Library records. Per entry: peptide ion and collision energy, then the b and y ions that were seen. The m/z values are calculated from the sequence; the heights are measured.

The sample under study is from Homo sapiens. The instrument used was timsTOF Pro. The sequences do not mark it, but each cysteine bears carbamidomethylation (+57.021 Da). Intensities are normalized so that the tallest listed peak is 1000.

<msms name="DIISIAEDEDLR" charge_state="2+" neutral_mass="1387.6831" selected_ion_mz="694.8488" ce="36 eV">
<moz>229.118 288.203 342.202 403.230 429.234 532.273 542.318 613.356 647.299 776.342 847.379 960.463 1047.495 1160.579</moz>
<abundance>365 236 496 195 319 204 152 127 380 576 759 211 1000 108</abundance>
<label>"b2" "y2" "b3" "y3" "b4" "y4" "b5" "b6" "y5" "y6" "y7" "y8" "y9" "y10"</label>
</msms>

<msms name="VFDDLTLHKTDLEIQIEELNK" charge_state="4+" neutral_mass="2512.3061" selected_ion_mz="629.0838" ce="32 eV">
<moz>362.171 374.240 437.237 477.198 503.282 535.287 632.325 643.325 745.409 764.388 804.414 855.457 873.468 941.473 962.523 986.552 1070.544 1134.092</moz>
<abundance>831 677 846 669 600 646 331 408 746 892 323 346 954 1000 992 377 369 746</abundance>
<label>"b3" "y3" "y7²⁺" "b4" "y4" "b9²⁺" "y5" "b11²⁺" "y6" "b13²⁺" "b7" "y14²⁺" "y7" "b8" "y16²⁺" "y8" "b18²⁺" "y19²⁺"</label>
</msms>

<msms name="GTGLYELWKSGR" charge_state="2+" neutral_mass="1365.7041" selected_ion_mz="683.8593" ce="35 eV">
<moz>216.098 329.182 492.245 875.473 1038.537 1151.621</moz>
<abundance>1000 475 475 800 369 462</abundance>
<label>"b3" "b4" "b5" "y7" "y8" "y9"</label>
</msms>